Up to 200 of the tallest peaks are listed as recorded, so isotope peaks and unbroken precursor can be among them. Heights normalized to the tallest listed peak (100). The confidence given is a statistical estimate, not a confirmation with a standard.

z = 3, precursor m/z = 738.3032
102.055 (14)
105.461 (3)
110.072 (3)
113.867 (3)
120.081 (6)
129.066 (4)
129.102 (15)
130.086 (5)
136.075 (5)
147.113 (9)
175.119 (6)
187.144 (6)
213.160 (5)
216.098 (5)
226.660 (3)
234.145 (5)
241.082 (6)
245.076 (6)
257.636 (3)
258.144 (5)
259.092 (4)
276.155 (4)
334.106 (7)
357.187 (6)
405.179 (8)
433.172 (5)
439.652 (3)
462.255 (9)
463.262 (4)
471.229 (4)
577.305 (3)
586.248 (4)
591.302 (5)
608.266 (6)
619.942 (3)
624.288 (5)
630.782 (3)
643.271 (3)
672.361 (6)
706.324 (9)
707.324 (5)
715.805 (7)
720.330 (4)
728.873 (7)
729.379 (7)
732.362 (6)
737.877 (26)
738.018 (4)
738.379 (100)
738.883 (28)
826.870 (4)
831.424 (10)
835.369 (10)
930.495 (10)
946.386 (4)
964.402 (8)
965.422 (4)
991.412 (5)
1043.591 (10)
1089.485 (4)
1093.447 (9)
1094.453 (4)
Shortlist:
  NK(+114.04)NFEEDEEEEDESVEK, 99%
Chemical formula: C89H133N23O43
Error: -2.3 ppm
Intensity explained: 28%
Backbone bonds with an ion: 11 of 16
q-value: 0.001
Order not fixed by the main ion series: N1-K2, F4-D7, S14-V15
Assigned peaks:
imm E: 102.055
imm F: 120.081
y1-H2O: 129.102
y1-NH3: 130.086
y1: 147.113
y2-H2O: 258.144
y2: 276.155
b2: 357.187
y4: 462.255
y4+i: 463.262
b3: 471.229
y5: 591.302
y6: 706.324
y6+i: 707.324
y7: 835.369
y8-H2O: 946.386
y8: 964.402
b7: 991.412
y9: 1093.447
y9+i: 1094.453

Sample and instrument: Organism: Arabidopsis thaliana. Sample conditions: material: seedling; treatment: dexamethasone (DEX); dose: 10 uM; time: 6 h; medium: Murashige and Skoog medium; extract: ubiquitin remnant (K-ε-GG) peptide immunoprecipitation. Digestion enzyme: trypsin. Data were collected with HCD fragmentation on Q Exactive Plus.